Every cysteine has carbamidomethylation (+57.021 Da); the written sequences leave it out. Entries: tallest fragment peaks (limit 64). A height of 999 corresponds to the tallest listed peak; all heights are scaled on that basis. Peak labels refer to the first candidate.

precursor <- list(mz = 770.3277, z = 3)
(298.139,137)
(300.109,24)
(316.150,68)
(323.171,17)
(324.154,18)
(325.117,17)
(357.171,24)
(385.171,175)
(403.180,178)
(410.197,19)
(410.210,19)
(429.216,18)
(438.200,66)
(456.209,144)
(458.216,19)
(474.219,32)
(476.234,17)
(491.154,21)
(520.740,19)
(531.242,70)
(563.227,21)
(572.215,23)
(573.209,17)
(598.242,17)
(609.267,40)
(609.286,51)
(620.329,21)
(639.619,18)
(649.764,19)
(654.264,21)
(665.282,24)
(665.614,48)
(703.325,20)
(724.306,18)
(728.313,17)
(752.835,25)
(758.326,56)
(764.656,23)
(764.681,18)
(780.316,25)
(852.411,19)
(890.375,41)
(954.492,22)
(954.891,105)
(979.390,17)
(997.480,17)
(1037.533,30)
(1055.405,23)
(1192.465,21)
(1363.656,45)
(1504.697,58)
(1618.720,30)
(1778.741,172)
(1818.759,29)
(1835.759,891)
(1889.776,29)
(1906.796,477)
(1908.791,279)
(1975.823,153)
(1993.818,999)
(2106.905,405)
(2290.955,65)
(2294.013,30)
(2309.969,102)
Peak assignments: 609.267 is y5 | 724.306 is y6 | 1055.405 is y9 | 1192.465 is y10 | 1618.720 is y14 | 1778.741 is y15 | 1835.759 is y16 | 1906.796 is y17 | 1993.818 is y18 | 665.282 is y18+++ | 2106.905 is y19 | 316.150 is b3 | 403.180 is b4 | 474.219 is b5 | 531.242 is b6 | 1818.759 is y16-NH3 | 1889.776 is y17-NH3 | 1975.823 is y18-H2O | 298.139 is b3-H2O | 385.171 is b4-H2O | 456.209 is b5-H2O | 764.656 is precursor-NH3+++ | 665.614 is y18+++ 13C
Best candidate: DSLSAGCDVVLHCNGDMAEMK
Reliability: secure, 99%
Elemental formula: C91H149N27O35S4
Theoretical neutral mass: 2307.9592 Da
Precursor error: +0.9 ppm
Matched intensity: 74%
Cleavages seen: 10 of 20
Species: Caulobacter vibrioides

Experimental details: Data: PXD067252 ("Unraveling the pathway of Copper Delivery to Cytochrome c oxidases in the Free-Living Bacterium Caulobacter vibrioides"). The analysed material came from Caulobacter vibrioides NA1000. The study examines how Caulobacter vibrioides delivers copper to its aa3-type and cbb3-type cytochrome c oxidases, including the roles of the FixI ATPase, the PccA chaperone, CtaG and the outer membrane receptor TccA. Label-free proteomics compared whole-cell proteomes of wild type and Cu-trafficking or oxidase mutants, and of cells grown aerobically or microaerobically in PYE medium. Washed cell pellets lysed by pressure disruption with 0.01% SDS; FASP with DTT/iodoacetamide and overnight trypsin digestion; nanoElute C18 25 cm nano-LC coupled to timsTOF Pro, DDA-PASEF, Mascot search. Conditions of this sample: strain: NA1000; material: whole cells. Digestion: trypsin. The instrument in this experiment was timsTOF Pro.